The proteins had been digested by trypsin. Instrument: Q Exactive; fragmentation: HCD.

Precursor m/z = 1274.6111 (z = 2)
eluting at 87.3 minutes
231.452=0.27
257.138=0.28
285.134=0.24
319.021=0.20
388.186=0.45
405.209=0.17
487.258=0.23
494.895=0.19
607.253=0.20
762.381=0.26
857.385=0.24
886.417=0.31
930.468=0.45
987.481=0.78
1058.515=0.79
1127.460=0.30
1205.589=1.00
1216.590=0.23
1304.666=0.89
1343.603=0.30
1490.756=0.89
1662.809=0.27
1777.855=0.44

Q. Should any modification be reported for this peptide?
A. Yes, the following: cyclisation to pyroglutamate on the N-terminus.

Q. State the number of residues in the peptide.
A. 24 amino acid residues.

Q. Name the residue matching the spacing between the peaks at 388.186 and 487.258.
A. The residue matching the gap of 99.072 is valine (V), residue mass 99.068.

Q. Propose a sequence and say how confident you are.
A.
* [-17.0265]-QYLVFHDGDSVVFAGPAGNSVETR 0.99

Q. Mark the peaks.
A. 405.209 (y3), 762.381 (y7), 930.468 (y9), 987.481 (y10), 1058.515 (y11), 1205.589 (y12), 1304.666 (y13), 1490.756 (y15), 1662.809 (y17), 1777.855 (y18), 388.186 (b3), 487.258 (b4), 886.417 (b7), 1343.603 (b12), 1127.460 (b10-H2O), 257.138 (int. FH-CO), 285.134 (int. FH)

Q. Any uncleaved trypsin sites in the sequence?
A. None were missed.

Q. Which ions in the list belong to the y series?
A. y3, y7, y9, y10, y11, y12, y13, y15, y17 and y18.

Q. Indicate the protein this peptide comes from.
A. Acylamino-acid-releasing enzyme (APEH, P13798), residues 66 to 89.

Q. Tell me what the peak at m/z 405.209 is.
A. For m/z 405.209, the assignment is y3: the last 3 residues (ETR), charge 1+.